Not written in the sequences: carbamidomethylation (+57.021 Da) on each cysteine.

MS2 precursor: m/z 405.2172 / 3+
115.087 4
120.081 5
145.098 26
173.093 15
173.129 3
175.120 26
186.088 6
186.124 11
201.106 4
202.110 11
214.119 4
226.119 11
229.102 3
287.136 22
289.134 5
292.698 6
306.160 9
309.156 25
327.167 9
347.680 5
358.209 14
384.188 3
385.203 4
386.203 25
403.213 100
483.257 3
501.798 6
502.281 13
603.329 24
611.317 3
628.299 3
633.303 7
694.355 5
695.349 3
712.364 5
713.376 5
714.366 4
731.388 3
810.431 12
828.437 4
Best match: TANVPQTVPMR [0.99]
Modified residues: none
Monoisotopic mass: 1212.6285 Da
Precursor error: +1.1 ppm
Share of listed intensity explained: 90%
Observed mass: 1212.630 Da
Annotation: y3 403.213, a2 145.098, y1 175.120, b4 386.203, PQT-18 internal 309.156, y5 603.329, b3 287.136, b2 173.093, a4 358.209, y4 502.281, y7-18 810.431, PQ internal 226.119, NV-28 internal 186.124, y3^2 202.110, y2 306.160, PQT internal 327.167, AN internal 186.088, y6-18 713.376, b7-18 694.355, y2-17 289.134, b7 712.364, y6-17 714.366, PM-28 internal 201.106, y7 828.437, y3-18 385.203, NV internal 214.119, b6 611.317, PM internal 229.102, b5 483.257, y6 731.388

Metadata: This sample is of Homo sapiens origin. Digestion: trypsin. Dissociation method: HCD.